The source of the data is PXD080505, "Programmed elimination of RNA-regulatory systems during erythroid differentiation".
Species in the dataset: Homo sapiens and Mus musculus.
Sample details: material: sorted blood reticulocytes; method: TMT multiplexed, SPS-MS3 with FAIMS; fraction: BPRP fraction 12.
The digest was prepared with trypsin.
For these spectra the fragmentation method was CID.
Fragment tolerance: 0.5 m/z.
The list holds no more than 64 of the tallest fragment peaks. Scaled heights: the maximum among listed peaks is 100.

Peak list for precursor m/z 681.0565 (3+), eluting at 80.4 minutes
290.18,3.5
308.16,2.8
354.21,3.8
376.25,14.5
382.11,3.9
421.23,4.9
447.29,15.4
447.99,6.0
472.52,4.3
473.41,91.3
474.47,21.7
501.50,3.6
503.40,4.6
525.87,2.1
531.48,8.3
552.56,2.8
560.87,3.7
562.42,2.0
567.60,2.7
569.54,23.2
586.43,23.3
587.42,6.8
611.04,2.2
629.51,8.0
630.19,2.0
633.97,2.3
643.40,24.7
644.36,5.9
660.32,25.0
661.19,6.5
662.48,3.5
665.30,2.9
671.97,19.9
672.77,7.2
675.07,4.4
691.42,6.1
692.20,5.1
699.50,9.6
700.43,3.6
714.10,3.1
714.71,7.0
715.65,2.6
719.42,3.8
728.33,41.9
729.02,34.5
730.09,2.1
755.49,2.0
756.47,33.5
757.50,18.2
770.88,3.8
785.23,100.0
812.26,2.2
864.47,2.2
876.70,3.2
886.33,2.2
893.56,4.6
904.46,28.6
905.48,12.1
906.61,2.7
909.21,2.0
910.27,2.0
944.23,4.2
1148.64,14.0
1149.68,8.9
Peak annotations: {"376.25": "y1 +K[TMT6plex]", "473.41": "y2 +P", "586.43": "y3 +L", "699.50": "y4 +L", "756.47": "y5 +G", "893.56": "y6 +H", "447.29": "y6²⁺", "569.54": "y8²⁺ +PF", "691.42": "y10²⁺ +PF", "660.32": "b4", "904.46": "b6 +PF", "1148.64": "b8 +PF", "671.97": "b10²⁺ +HG", "728.33": "b11²⁺ +L", "785.23": "b12²⁺ +L", "503.40": "a3", "474.47": "y2 iso1", "587.42": "y3 iso1", "661.19": "b4 iso1", "700.43": "y4 iso1", "905.48": "b6 iso1", "1149.68": "b8 iso1"}
Putative peptide: [TMT6plex]-ATEEPFPFHGLLPK[TMT6plex] (prob. 0.99)
Modified residues: a TMT 6/10/11-plex tag on the N-terminus and a TMT 6/10/11-plex tag on K14; Formula: C92[13C]8H151N19[15N]2O24; Share of listed intensity explained: 70%; Bonds covered: 8 of 13; Neutral mass: 2040.148 Da